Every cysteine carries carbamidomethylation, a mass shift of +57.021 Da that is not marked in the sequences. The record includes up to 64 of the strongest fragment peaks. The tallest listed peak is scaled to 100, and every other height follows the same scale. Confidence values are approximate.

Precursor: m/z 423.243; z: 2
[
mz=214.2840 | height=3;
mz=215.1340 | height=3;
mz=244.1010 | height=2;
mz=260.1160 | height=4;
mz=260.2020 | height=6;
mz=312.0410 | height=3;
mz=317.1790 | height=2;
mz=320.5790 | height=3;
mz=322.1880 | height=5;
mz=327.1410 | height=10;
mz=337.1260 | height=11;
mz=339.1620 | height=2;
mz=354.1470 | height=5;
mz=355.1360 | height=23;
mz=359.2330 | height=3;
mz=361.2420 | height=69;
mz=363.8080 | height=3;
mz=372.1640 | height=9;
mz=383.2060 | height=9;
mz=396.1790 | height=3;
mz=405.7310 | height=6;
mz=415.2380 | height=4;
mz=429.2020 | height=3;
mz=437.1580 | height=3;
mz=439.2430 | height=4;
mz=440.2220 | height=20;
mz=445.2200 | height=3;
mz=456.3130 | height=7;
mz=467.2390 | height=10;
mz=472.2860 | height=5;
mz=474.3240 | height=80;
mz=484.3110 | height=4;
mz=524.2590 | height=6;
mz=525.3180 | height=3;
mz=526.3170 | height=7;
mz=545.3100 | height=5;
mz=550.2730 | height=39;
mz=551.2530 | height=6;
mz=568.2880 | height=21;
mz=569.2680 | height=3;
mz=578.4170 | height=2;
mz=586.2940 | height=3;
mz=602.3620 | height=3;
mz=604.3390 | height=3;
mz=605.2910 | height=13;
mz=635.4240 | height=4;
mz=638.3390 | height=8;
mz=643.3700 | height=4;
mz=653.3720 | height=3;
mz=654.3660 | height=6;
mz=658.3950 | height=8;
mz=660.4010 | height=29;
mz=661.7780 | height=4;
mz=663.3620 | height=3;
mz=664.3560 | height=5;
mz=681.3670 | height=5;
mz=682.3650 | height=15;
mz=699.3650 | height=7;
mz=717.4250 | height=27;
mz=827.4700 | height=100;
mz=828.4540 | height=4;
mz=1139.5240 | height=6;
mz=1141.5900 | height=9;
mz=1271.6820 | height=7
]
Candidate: QGWITLK, confident
Formula: C40H64N10O10; Monoisotopic mass: 844.4807 Da; Protein: UNC-45/Cro1/She4 central domain-containing protein (PDIGIT_LOCUS1005, A0A9W4U428); Observed mass: 844.471 Da; Stretches of unproven order: L6-K7
Labelled peaks: 361.2420: y3; 474.3240: y4; 660.4010: y5; 717.4250: y6; 372.1640: b3; 586.2940: b5; 456.3130: y4-H2O; 322.1880: y5-NH3²⁺; 355.1360: b3-NH3; 467.2390: b4-H2O; 568.2880: b5-H2O; 569.2680: b5-NH3; 681.3670: b6-H2O

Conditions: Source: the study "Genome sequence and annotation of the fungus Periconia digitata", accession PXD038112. Species sampled: Periconia digitata. Experimental condition: strain: Y3 (CNCM I-4278); material: mycelium. Proteins were cut into peptides with trypsin. Spectrometer: timsTOF Pro.